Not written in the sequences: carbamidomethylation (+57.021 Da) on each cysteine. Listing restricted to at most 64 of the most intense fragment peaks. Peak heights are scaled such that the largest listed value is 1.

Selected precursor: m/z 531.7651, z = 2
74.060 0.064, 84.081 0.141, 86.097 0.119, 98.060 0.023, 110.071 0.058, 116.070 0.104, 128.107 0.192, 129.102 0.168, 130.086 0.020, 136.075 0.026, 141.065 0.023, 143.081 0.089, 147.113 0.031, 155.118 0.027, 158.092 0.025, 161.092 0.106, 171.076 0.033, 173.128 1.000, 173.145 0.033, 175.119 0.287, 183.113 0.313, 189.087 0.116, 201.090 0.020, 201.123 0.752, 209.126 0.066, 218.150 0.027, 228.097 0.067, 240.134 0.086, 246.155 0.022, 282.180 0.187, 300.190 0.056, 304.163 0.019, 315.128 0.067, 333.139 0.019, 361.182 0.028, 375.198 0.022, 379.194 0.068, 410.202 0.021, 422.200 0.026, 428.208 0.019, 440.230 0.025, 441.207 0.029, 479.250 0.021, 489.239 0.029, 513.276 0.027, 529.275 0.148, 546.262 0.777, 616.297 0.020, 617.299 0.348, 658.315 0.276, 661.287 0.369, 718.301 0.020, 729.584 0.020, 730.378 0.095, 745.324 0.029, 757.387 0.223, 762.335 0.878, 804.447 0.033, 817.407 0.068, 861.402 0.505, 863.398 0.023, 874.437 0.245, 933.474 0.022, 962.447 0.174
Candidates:
#1 STGSLAGQADR	near certain, 99%
Chemical formula: C41H71N15O18
Theoretical neutral mass: 1061.5102 Da
Precursor error: +5.2 ppm
Matched intensity: 28%
Bonds covered: 8 of 10
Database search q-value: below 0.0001
Species: Amycolatopsis mediterranei
Observed mass: 1061.516 Da
Order taken from the database: S1-T2, A9-D10
Assigned peaks:
y(5)	546.262
y(6)	617.299
y(1)	175.119
y(9)	874.437
imm L/I	86.097
b(2)	189.087
a(2)	161.092
y(7)	730.378
y(8)	817.407
b(3)-H2O	228.097
b(4)-H2O	315.128
imm T	74.060
b(2)-H2O	171.076
y(4)	489.239
y(3)	361.182
y(1)-NH3	158.092
b(4)	333.139
b(5)-H2O	428.208
Likely interfering peptide: VTVTDGNAER, charge 2, m/z 531.26; its peaks: b(2) 201.123, b(3) 300.190, y(2) 304.163, y(3) 375.198, y(6) 661.287, y(7) 762.335, y(8) 861.402, y(9) 962.447

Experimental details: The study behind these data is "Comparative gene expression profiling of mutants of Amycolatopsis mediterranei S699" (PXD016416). The sample was prepared from Amycolatopsis mediterranei S699. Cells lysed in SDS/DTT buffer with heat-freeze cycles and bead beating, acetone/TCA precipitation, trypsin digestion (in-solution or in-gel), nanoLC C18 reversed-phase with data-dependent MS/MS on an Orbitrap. Sample conditions: material: cells. The enzyme used for digestion was trypsin. Run on Q Exactive.